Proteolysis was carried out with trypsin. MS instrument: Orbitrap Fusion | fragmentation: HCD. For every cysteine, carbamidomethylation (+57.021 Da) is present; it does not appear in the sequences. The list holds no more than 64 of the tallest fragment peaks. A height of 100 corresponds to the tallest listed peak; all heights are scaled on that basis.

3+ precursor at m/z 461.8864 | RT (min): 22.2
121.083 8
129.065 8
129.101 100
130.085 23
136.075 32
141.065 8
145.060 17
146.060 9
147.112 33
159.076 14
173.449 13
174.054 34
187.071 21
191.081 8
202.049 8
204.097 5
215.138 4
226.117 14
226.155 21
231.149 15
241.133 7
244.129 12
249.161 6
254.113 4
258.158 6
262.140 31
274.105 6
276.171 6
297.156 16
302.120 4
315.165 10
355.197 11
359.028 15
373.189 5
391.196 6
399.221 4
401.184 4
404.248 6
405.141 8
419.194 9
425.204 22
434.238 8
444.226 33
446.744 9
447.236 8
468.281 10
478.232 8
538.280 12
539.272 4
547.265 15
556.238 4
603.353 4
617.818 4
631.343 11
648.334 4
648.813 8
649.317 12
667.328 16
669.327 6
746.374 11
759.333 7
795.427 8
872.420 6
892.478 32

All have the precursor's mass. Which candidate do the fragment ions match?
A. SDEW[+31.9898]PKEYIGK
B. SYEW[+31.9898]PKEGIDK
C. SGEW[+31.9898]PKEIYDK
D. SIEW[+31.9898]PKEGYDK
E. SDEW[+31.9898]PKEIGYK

Option C. b and y ions matched: 2 for A, 3 for B, 11 for C, 4 for D and 2 for E.

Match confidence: 90%
Assigned peaks: y1+ = 147.112, y2+ = 262.140, y3+ = 425.204, y4+ = 538.280, y5+ = 667.328, y6+ = 795.427, y7+ = 892.478, y7++ = 446.744, y10++ = 648.813, b2+ = 145.060, b3+ = 274.105, y1-H2O+ = 129.101, y1-NH3+ = 130.085, y2-H2O+ = 244.129, y3-H2O++ = 204.097, y5-H2O+ = 649.317, y8-NH3++ = 547.265, internal-PKE = 355.197, internal-GEW[+31.9898] = 405.141, internal-W[+31.9898]PK = 444.226, internal-PKEI = 468.281, internal-PKEIY = 631.343, internal-PKEIYD = 746.374, immonium Y = 136.075